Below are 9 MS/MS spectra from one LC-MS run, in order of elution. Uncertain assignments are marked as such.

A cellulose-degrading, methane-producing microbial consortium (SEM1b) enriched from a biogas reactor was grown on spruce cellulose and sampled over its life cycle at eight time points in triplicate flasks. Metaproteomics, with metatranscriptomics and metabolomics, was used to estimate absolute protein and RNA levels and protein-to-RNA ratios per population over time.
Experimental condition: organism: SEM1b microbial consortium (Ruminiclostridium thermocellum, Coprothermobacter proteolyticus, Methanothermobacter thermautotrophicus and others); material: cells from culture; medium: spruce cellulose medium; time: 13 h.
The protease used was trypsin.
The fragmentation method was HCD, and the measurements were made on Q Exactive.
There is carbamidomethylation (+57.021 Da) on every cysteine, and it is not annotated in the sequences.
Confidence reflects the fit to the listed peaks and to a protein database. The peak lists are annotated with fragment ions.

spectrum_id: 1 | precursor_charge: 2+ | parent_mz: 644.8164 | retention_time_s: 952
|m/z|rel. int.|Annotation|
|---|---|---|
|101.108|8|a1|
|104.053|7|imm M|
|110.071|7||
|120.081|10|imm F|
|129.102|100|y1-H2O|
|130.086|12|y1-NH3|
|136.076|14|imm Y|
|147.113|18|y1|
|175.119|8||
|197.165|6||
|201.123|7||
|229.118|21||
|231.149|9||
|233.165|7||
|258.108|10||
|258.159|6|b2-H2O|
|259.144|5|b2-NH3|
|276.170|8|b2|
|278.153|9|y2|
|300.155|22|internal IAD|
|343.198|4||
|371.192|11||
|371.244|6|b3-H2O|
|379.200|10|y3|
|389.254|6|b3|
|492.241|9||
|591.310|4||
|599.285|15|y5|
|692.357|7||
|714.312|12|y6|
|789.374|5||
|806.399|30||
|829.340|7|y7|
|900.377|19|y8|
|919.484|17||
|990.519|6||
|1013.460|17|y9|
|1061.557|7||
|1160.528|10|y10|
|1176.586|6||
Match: KFIADN(deam)GYTMK (99%)
Molecular formula: C58H89N13O18S
Share of listed intensity explained: 64%
Bond coverage: 9 of 10
Taxon: Acetivibrio thermocellus

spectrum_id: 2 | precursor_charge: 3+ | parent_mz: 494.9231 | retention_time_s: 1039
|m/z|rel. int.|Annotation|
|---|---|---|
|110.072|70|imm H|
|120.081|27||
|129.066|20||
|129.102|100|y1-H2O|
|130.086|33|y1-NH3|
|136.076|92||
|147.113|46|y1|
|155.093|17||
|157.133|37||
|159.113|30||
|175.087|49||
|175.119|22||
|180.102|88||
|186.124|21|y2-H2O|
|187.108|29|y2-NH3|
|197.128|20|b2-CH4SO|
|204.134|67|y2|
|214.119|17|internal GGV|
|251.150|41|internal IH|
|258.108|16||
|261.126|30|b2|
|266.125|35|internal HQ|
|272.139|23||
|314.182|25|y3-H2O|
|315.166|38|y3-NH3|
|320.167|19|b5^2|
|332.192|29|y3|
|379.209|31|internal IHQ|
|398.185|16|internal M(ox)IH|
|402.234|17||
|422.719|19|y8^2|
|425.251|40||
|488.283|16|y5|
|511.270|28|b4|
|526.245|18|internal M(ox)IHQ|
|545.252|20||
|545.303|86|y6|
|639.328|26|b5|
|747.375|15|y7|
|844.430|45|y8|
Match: IM(ox)IHQPW(ox)GGVQGK (75%)

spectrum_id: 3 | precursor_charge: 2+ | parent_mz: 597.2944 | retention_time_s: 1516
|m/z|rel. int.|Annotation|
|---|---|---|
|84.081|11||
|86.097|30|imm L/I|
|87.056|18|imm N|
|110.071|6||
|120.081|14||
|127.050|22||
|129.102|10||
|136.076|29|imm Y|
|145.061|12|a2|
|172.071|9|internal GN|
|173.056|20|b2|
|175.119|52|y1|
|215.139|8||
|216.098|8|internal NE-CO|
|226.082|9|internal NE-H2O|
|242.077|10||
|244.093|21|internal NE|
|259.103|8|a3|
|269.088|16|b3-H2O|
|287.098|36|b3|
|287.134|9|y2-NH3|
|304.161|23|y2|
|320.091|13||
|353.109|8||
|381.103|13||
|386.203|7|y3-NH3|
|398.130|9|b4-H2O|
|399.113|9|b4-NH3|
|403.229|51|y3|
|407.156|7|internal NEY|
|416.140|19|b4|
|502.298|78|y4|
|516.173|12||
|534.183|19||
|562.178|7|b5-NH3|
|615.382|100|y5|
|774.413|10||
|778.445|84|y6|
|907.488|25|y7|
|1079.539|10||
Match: N(deam)GNEYLVVER (55%) / NGN(deam)EYLVVER (40%)
Too few site-determining ions to place the modification firmly.
Taxon: Acetivibrio thermocellus

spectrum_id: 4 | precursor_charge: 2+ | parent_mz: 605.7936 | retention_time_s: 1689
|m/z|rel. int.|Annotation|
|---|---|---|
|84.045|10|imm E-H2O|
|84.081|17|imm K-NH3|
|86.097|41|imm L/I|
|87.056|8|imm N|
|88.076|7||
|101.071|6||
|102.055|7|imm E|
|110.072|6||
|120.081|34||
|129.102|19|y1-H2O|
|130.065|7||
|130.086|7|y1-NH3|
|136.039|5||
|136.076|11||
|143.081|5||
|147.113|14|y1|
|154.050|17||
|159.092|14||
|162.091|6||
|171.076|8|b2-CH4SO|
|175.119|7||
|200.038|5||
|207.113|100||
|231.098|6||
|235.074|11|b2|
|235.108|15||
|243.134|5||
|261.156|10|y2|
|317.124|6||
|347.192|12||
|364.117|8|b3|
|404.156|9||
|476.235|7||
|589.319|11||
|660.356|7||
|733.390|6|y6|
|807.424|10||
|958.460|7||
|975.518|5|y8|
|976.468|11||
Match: SM(ox)EIIDLMNK picked at isotope +1 (90%)
Molecular formula: C50H88N12O18S2
Share of listed intensity explained: 34%
Bond coverage: 5 of 9
Taxon: Thermoclostridium stercorarium

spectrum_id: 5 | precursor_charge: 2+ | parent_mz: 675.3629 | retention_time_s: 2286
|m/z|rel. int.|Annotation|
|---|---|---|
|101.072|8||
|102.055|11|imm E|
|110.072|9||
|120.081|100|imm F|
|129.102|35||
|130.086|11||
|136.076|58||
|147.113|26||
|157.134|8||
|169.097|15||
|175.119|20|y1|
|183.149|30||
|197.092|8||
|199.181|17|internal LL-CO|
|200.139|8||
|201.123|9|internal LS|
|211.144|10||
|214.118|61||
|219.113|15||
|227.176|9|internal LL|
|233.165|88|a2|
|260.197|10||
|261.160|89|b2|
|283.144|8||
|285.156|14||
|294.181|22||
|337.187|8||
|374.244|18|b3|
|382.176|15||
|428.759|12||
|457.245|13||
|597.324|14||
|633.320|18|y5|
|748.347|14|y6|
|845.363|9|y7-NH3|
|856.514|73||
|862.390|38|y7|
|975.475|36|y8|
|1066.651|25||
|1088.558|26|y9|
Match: LFLLNDEELSR picked at isotope +1 (99%)
Molecular formula: C60H97N15O20
Share of listed intensity explained: 49%
Bond coverage: 6 of 10
Taxon: Acetivibrio thermocellus

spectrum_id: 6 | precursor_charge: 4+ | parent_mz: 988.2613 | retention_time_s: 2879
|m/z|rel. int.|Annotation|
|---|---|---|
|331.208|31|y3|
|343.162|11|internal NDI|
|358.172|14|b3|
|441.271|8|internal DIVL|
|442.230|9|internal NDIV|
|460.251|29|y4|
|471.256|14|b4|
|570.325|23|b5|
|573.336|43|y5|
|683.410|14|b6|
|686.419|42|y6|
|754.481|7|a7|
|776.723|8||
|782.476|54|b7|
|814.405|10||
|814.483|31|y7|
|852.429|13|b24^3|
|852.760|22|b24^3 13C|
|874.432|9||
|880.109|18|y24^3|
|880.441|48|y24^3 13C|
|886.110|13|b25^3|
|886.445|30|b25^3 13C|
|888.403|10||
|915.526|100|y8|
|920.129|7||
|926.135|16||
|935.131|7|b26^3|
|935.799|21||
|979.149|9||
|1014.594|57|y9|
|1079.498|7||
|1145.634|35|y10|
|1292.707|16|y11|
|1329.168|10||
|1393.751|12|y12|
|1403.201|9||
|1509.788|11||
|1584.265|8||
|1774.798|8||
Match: KNDIVLVPIGCTENHGLHANSGLDTFMVTQILEGVR picked at isotope +2 (60%) / KNDIVLVPIGCTENHGLHAN(deam)SGLDTFMVTQILEGVR picked at isotope +1 (15%) / KNDIVLVPIGCTEN(deam)HGLHANSGLDTFMVTQILEGVR picked at isotope +1 (10%)
The extra dalton could be deamidation or an isotope peak.
Taxon: Thermoclostridium stercorarium

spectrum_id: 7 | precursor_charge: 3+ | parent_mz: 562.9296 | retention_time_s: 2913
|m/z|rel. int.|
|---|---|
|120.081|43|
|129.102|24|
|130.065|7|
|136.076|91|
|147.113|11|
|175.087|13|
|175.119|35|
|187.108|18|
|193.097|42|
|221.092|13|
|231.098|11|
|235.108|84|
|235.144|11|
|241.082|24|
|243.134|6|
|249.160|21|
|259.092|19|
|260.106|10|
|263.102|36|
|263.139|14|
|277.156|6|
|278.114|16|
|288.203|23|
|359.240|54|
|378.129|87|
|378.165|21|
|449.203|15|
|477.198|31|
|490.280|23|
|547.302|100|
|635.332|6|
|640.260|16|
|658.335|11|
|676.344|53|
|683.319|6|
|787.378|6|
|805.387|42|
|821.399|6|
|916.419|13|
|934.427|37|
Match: no confident match

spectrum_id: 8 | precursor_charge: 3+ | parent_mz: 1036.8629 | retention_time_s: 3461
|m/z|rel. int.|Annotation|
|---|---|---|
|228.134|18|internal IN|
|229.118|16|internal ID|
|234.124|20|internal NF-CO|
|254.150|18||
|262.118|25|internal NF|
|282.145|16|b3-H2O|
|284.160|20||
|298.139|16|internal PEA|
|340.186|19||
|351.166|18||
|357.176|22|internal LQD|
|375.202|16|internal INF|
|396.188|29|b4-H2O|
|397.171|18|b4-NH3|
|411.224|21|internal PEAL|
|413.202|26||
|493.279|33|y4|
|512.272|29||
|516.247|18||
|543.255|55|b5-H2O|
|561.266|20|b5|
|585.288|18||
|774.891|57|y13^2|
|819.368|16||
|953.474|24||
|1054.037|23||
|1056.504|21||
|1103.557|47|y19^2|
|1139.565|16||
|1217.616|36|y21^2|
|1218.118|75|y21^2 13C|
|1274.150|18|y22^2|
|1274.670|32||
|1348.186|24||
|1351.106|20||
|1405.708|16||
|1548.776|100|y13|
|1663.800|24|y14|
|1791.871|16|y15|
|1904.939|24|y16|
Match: EGINFIDITTVLQDPEALKECIDSMKK picked at isotope +1 (90%)
Molecular formula: C135H223N33O46S2
Share of listed intensity explained: 67%
Bond coverage: 8 of 26
Taxon: Acetivibrio thermocellus

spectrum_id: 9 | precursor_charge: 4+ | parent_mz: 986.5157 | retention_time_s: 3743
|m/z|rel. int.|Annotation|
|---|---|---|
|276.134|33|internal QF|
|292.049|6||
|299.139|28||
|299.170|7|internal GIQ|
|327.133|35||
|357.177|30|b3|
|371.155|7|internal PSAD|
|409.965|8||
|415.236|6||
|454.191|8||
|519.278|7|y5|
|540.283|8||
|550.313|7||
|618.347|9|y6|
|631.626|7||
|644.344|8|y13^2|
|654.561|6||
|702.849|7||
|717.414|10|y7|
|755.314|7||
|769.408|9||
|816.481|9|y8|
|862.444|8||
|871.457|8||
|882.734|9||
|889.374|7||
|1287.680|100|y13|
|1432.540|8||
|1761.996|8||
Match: DLQMSLGFSHPVVIQSIEGIQFQVPSADTVVVSGIDK picked at isotope +2 (50%)